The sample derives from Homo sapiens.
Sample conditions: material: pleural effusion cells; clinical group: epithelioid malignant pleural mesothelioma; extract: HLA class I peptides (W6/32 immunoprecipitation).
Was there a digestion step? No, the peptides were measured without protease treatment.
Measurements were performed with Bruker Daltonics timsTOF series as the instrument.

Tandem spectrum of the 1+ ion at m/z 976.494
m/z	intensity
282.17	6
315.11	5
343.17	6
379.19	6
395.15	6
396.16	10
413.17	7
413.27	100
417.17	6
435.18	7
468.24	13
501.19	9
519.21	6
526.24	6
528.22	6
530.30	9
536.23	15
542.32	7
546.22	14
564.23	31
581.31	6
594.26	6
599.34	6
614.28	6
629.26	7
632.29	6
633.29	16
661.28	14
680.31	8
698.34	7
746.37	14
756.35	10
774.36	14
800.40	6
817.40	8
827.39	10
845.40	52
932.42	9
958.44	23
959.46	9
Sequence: FTEGEPLAL (0.95)
Modifications: none; Formula: C45H69N9O15; Calculated monoisotopic mass: 975.4913 Da; Backbone bonds with an ion: 6 of 8; From protein: High affinity immunoglobulin gamma Fc receptor I (FCGR1A, P12314); Protein positions: 114-122; Residues whose order the peaks leave open: F1-E3
Peak identities: 282.17 (internal PLA) | 413.17 (internal EGEP) | 413.27 (y4) | 417.17 (internal TEGE) | 435.18 (b4) | 536.23 (a5) | 542.32 (y5) | 546.22 (b5-H2O) | 564.23 (b5) | 599.34 (y6) | 633.29 (a6) | 661.28 (b6) | 746.37 (a7) | 756.35 (b7-H2O) | 774.36 (b7) | 817.40 (a8) | 827.39 (b8-H2O) | 845.40 (b8) | 959.46 (prec-NH3)